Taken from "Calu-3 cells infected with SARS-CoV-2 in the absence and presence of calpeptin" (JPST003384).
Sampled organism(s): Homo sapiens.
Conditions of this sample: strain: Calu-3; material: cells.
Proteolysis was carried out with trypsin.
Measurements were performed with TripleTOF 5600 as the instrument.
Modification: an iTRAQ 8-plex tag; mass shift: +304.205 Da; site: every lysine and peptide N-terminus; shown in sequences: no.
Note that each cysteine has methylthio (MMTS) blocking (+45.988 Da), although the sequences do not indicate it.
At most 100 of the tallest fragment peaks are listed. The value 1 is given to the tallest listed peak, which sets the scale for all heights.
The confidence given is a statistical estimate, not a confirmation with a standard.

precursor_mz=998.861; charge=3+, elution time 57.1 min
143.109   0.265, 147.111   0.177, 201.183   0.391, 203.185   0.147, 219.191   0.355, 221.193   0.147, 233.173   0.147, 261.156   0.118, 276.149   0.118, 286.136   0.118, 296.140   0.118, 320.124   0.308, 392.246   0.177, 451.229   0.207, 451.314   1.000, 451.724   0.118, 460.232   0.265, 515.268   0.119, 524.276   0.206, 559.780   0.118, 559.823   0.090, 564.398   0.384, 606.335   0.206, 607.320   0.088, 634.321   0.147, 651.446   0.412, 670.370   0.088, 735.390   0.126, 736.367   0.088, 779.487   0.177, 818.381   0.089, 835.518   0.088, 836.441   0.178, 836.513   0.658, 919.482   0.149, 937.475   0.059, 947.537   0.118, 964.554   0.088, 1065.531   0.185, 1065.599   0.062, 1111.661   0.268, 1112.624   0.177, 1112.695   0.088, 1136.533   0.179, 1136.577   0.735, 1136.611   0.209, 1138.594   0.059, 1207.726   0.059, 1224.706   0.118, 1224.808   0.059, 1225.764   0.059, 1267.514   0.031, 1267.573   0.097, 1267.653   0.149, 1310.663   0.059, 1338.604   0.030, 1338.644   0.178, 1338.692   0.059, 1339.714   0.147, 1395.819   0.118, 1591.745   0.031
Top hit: SVDETTQAMAFDGIIFQGQSLK
Confidence in the match: 0.99
Mods: only the fixed ones
Elemental formula: C118[13C]14H212N32[15N]2O42S
Monoisotopic mass: 2993.5629 Da
Matched intensity: 51%
Bond coverage: 16 of 21
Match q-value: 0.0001
Protein: Splicing factor U2AF 65 kDa subunit (U2AF2, P26368)
Location: 204-225
Protein's organism: Homo sapiens
Measured neutral mass: 2993.561 Da
Stretches of unproven order: V2-D3, M9-A10, F11-I14
Fragment assignments:
- 286.136: DGI internal
- 320.124: FDG internal
- 392.246: b1
- 451.314: y1
- 564.398: y2
- 606.335: b3
- 651.446: y3
- 735.390: b4
- 779.487: y4
- 836.441: b5
- 836.513: y5
- 919.482: b6-H2O
- 937.475: b6
- 947.537: y6-NH3
- 964.554: y6
- 1065.531: b7
- 1111.661: y7
- 1136.577: b8
- 1224.706: y8
- 1338.644: b10